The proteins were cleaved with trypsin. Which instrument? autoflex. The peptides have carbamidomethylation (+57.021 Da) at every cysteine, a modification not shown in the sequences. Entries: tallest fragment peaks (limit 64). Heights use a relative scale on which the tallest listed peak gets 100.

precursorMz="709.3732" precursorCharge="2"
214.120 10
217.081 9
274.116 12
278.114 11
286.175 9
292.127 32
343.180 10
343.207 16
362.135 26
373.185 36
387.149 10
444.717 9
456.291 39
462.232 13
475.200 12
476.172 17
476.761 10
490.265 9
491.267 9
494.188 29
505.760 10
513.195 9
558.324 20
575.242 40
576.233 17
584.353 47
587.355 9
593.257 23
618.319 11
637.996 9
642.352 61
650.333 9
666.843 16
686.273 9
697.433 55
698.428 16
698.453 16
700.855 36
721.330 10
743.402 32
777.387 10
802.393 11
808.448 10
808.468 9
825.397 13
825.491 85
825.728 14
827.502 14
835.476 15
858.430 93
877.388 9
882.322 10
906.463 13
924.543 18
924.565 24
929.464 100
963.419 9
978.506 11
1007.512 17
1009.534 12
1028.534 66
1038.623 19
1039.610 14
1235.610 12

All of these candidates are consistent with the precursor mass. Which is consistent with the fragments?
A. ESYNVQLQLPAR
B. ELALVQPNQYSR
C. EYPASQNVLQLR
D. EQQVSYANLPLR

Option A. Compare the matched b and y ions: 11 for A, 0 for B, 0 for C and 0 for D.

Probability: 0.99
Peak identities: 825.491 (y(7)); 697.433 (y(6)); 584.353 (y(5)); 575.242 (b(5)-H2O); 456.291 (y(4)); 700.855 (precursor-NH3++); 494.188 (b(4)); 362.135 (b(3)-H2O); 924.565 (y(8)); 593.257 (b(5)); 1038.623 (y(9)); 476.172 (b(4)-H2O); 576.233 (b(5)-NH3); 343.207 (y(3)); 721.330 (b(6)); 217.081 (b(2)); 808.468 (y(7)-NH3)
Further peaks fit a co-eluting peptide: GFSVVADTPELQR, charge 2, m/z 709.86; its peaks: 292.127 (b(3)); 490.265 (b(5)); 743.402 (y(6)); 858.430 (y(7)); 929.464 (y(8)); 1028.534 (y(9))